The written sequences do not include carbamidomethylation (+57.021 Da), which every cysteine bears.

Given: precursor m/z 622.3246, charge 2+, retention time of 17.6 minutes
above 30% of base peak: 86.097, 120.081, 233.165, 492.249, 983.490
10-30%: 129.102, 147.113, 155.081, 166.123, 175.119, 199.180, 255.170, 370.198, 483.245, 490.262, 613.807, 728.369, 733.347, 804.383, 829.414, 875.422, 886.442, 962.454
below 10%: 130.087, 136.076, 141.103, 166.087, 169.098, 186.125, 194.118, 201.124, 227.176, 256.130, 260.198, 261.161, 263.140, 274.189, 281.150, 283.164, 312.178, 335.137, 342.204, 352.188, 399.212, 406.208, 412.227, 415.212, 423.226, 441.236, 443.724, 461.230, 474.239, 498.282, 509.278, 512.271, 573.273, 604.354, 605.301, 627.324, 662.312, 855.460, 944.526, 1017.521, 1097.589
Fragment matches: y1 (175.119), y2 (312.178), y3 (399.212), y4 (498.282), y5 (627.324), y6 (728.369), y7 (829.414), y7++ (415.212), y8 (886.442), y8++ (443.724), y9 (983.490), y9++ (492.249), b2 (261.161), y7-H2O++ (406.208), y9-H2O++ (483.245), a2 (233.165), precursor-NH3++ (613.807), internal-PG (155.081), internal-PGT (256.130), imm L/I (86.097), imm F (120.081)
Candidate: FLPGTTEVSHR, probability 99%
Elemental formula: C55H86N16O17
Monoisotopic mass: 1242.6357 Da
Explained intensity: 56%
Bond coverage: 9 of 10
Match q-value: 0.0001
Order taken from the database: F1-L2

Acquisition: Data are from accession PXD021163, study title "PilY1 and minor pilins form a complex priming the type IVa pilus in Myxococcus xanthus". Material from Myxococcus xanthus DK 1622 was analysed. Sample conditions: strain: DK1622 derivative. The digesting enzyme was trypsin. Measured on Q Exactive.